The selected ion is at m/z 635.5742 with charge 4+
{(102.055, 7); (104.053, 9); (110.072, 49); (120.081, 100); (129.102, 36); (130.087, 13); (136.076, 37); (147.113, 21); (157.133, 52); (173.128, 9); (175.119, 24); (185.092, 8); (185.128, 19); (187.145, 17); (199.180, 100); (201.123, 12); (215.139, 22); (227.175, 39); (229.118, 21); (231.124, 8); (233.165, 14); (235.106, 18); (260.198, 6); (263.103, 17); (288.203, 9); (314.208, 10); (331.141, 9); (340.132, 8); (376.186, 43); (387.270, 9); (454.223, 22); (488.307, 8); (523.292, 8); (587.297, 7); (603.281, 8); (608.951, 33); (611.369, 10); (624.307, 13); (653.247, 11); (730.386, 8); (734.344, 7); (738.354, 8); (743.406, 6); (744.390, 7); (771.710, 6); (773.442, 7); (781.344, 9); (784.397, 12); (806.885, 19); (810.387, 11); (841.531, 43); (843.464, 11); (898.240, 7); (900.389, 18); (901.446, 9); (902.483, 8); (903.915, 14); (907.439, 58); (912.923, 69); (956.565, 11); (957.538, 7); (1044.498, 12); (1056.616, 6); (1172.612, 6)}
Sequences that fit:
- LIIDFIPN[Deamidated]HTSDKHPWFQSSR	fairly high, 95%
PTMs: deamidation on N8; Formula: C117H171N31O33; Calculated mass: 2538.2656 Da; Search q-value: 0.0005; Source protein: Amino acid transporter heavy chain SLC3A1 (Slc3a1, Q91WV7); Protein's organism: Mus musculus; Precursor neutral mass: 2538.268 Da; Residues whose order the peaks leave open: I3-I6, P7-N8, T10-K13, F17-S20
Explained peaks:
Imm-H: 110.072
Imm-F: 120.081
y1+: 175.119
a2+: 199.180
internal-ID-CO: 201.123
b2+: 227.175
internal-ID: 229.118
internal-DF-CO: 235.106
internal-DF: 263.103
internal-IDF: 376.186
y7++: 454.223
y15+++: 608.951
y5+: 624.307
internal-PN[Deamidated]HTSD: 653.247
y12++: 738.354
y19+++: 771.710
y13++: 806.885
y6+: 810.387
y15-H2O++: 903.915
y7+: 907.439
y15++: 912.923
y8+: 1044.498

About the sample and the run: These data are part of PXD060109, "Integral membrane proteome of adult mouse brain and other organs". Material from Mus musculus was analysed. Sample conditions: genotype: wild type; material: kidney; extract: integral membrane fraction (carbonate-extracted); time: adult. Proteins were digested with trypsin.